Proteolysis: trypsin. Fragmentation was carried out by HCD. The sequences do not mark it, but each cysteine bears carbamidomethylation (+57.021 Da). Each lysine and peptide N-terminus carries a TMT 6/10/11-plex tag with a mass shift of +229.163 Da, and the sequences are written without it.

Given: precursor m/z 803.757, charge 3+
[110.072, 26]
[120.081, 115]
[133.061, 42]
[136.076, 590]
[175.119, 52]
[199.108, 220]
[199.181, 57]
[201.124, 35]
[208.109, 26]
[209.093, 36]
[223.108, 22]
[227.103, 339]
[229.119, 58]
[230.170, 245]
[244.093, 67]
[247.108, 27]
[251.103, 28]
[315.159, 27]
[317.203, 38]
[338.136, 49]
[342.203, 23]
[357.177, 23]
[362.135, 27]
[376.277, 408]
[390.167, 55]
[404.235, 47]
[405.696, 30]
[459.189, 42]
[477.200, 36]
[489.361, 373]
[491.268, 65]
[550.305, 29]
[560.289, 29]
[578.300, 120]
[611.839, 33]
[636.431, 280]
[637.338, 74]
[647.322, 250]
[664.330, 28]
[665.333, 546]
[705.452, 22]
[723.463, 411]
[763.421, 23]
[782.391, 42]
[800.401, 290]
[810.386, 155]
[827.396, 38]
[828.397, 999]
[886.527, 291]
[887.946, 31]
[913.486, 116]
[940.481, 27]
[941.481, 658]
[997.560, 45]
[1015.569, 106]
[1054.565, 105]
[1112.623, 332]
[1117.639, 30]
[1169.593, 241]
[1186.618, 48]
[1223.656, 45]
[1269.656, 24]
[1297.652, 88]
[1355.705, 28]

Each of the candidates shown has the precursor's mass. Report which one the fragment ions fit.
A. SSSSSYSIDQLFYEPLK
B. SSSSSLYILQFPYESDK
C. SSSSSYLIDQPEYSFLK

(C)

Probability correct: 99%
Fragment ions:
376.277 → y_1+
489.361 → y_2+
636.431 → y_3+
723.463 → y_4+
886.527 → y_5+
1015.569 → y_6+
1112.623 → y_7+
1355.705 → y_9+
317.203 → b_1+
404.235 → b_2+
491.268 → b_3+
578.300 → b_4+
665.333 → b_5+
828.397 → b_6+
941.481 → b_7+
1054.565 → b_8+
1169.593 → b_9+
1297.652 → b_10+
705.452 → y_4-H2O+
997.560 → y_6-H2O+
1223.656 → y_8-NH3+
611.839 → y_8-H2O++
560.289 → b_4-H2O+
647.322 → b_5-H2O+
810.386 → b_6-H2O+
550.305 → a_4+
637.338 → a_5+
800.401 → a_6+
913.486 → a_7+
1269.656 → a_10+
199.108 → internal PE-CO
201.124 → internal ID-CO
209.093 → internal PE-H2O
223.108 → internal SY-CO
227.103 → internal PE
229.119 → internal ID
244.093 → internal DQ
251.103 → internal SY
338.136 → internal SSY
342.203 → internal LID
357.177 → internal IDQ
390.167 → internal PEY
477.200 → internal PEYS
120.081 → imm F
136.076 → imm Y
230.170 → cleaved tag